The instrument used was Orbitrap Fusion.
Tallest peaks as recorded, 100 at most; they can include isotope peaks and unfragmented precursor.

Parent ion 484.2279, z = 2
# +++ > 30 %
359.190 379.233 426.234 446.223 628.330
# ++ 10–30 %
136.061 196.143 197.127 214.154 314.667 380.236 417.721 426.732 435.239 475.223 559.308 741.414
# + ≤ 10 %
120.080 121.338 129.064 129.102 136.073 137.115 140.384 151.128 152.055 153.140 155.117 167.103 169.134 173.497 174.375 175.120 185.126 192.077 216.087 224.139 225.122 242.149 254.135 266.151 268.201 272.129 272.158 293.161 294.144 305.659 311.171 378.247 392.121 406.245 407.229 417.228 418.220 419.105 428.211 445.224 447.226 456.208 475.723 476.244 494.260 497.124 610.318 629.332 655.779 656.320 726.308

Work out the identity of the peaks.
* 185.126 = y1
* 272.158 = y2
* 359.190 = y3
* 446.223 = y4
* 559.308 = y5
* 726.308 = y6
* 242.149 = b2
* 428.211 = y4-H2O
* 628.330 = y6-H3PO4
* 314.667 = y6-H3PO4++
* 741.414 = y7-H3PO4
* 224.139 = b2-H2O
* 225.122 = b2-NH3
* 311.171 = b3-H3PO4
* 392.121 = b3-NH3
* 214.154 = a2
* 435.239 = precursor-H3PO4++
* 475.223 = precursor-H2O++
* 447.226 = y4 isotope
* 475.723 = precursor-H2O++ isotope
* 629.332 = y6-H3PO4 isotope

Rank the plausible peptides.
- QLS(ph)LSSSR(+10) 99%

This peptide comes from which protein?
LIM domain-containing protein 1 (LIMD1, Q9UGP4), residues 231 to 238.

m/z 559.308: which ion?
The identity of the m/z 559.308 peak is y5: the last 5 residues (LSSSR), charge 1+.

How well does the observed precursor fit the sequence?
By calculation the m/z is 484.2278, which means an error of +0.2 ppm.